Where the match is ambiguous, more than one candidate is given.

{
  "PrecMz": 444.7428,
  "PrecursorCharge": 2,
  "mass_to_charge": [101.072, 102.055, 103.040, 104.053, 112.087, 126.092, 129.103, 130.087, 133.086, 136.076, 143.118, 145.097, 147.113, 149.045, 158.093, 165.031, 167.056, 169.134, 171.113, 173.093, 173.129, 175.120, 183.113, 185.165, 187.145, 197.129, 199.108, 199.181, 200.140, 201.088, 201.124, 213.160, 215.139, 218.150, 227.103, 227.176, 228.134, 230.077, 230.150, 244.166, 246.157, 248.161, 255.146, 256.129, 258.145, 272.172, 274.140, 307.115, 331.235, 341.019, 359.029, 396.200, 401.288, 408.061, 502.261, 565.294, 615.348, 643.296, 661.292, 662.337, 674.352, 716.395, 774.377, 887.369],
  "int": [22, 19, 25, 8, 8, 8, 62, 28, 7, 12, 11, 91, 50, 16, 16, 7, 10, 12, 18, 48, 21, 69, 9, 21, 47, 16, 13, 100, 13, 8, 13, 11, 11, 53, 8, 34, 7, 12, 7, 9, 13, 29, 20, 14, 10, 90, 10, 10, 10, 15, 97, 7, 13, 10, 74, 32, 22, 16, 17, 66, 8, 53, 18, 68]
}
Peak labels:
145.10,a2
272.17,y2
502.26,y4
175.12,y1
716.40,y6
173.09,b2
615.35,y5
255.15,y2-NH3
102.06,imm E
158.09,y1-NH3
256.13,b3-H2O
274.14,b3
112.09,imm R-NH3
Possible sequences:
- TATITEPR (very strong, 99%)
Mods: none | Molecular formula: C37H65N11O14 | Calculated mass: 887.4712 Da | Error: -0.2 ppm | Bond coverage: 5 of 7 | Source protein: 116 kDa U5 small nuclear ribonucleoprotein component (EFTUD2, Q15029) | Residues: 562-569 | Organism: Homo sapiens

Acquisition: The specimen is from Homo sapiens. The sample: strain: HCT116 RAD21-mAID-mClover OsTIR1; material: chromatin-bound protein immunoprecipitate. Proteins were proteolysed with trypsin. Measured on Q Exactive. The software merged each recognised isotope cluster into one peak at charge 1.